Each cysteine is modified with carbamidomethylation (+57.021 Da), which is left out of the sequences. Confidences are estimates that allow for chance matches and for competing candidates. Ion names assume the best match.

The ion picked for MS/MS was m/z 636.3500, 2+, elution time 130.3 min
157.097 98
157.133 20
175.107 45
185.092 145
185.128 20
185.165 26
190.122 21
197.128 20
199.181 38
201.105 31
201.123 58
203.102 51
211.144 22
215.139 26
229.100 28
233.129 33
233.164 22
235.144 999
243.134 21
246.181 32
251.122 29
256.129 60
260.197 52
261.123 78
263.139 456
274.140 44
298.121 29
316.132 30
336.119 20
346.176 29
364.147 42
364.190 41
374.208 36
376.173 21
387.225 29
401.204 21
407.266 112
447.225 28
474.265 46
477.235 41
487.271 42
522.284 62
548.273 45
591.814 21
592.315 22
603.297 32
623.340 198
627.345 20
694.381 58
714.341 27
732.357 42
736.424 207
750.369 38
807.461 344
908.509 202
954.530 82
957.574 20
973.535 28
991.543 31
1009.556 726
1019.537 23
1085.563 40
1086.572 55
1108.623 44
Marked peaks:
y2 +LK	260.197
y3 +F	407.266
y5 +TD	623.340
y6 +I	736.424
y7 +A	807.461
y8 +T	908.509
y9 +T	1009.556
y10 +V	1108.623
b2 +YV	263.139
b3 +T	364.190
y9-H2O	991.543
b3-H2O	346.176
b4-H2O	447.225
a2	235.144
prec-H2O++	627.345
int AI-CO	157.133
int TT-CO	175.107
int TT-H2O	185.092
int AI	185.128
int IT-H2O	197.128
int VT	201.123
int TT	203.102
int IT	215.139
int TTA-H2O	256.129
int TTA	274.140
int TDF	364.147
int TTAI	387.225
int AITD	401.204
int ITDF	477.235
Proposed sequence: YVTTAITDFLK
Estimated probability: 0.99
Modifications: none; Theoretical neutral mass: 1270.6809 Da; Cleavages seen: 8 of 10; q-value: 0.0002; Species: Aquifex aeolicus

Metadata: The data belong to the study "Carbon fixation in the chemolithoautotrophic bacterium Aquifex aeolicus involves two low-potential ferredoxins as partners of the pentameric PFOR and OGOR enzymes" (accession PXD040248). The sample was obtained from Aquifex aeolicus. The digest was prepared with trypsin. The peptide ions were fragmented by HCD; the mass spectrometer was Q Exactive.